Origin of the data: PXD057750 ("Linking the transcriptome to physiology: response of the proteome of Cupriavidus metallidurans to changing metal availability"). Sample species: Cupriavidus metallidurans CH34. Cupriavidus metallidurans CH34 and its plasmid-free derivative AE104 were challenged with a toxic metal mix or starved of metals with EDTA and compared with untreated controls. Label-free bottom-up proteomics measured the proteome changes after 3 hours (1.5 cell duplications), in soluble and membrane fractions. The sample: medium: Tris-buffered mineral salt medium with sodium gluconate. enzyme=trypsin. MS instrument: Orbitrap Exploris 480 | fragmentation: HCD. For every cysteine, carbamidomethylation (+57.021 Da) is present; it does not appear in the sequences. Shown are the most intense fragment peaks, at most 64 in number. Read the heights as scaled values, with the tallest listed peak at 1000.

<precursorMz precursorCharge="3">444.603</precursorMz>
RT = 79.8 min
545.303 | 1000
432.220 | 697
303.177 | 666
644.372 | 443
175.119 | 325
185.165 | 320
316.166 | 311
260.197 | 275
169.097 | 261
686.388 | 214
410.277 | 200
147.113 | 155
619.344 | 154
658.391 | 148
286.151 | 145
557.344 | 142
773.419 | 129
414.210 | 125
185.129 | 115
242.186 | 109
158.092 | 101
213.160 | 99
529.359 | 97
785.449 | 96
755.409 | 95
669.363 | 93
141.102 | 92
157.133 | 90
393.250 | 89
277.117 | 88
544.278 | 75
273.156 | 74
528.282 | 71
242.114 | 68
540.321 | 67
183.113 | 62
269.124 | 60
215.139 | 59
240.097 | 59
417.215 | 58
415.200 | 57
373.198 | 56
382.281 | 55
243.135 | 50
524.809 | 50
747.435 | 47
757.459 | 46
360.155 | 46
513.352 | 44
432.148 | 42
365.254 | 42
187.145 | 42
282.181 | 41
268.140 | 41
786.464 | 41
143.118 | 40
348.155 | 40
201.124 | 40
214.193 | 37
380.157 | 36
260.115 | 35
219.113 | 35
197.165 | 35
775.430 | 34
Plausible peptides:
1. LVASTLKPFDLK 0.90
Intensity explained: 13%
Cleavages seen: 6 of 11
Measured neutral mass: 1330.787 Da
Order not fixed by the main ion series: L1-V2, S4-L6, P8-D10
Annotated peaks:
  147.113 y1+
  185.165 a2+
  213.160 b2+
  260.197 y2+
  524.809 y9++
  619.344 y5+
  747.435 y6+
Apparently also in the isolation window: KLPAFEVLEQR (3+, m/z 443.92): y1+ 175.119, b2+ 242.186, y2+ 303.177, b4+ 410.277, y3+ 432.220, y4+ 545.303, b5+ 557.344, y5+ 644.372, b6+ 686.388, y6+ 773.419